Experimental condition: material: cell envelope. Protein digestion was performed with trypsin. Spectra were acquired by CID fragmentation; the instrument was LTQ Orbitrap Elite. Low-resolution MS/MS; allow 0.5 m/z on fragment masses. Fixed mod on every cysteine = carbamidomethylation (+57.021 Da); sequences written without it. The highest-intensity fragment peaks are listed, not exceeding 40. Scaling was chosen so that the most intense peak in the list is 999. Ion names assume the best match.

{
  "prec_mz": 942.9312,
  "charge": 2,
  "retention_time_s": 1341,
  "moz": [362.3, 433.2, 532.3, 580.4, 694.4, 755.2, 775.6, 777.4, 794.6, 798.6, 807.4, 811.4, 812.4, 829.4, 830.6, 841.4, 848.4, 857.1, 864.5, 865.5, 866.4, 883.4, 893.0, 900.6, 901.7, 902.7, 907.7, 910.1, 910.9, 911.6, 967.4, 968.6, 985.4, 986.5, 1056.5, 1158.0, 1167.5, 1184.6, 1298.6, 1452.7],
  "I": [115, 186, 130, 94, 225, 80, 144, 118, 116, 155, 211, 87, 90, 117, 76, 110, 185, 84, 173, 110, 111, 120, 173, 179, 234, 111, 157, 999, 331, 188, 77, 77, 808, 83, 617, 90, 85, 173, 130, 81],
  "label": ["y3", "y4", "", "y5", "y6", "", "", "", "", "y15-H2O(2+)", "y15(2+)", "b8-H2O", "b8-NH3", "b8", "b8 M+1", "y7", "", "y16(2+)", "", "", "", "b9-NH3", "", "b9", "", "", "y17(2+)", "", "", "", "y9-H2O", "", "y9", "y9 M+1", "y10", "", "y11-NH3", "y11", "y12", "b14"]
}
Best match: ATVSNNNQAGSM[Oxidation]NFANTK, probability 99%
Mass error: +2.5 ppm | Explained intensity: 55% | Cleavages seen: 12 of 17 | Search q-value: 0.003 | Observed mass: 1883.848 Da | Residues the ladder does not order: S4-N6, G10-S11, N16-K18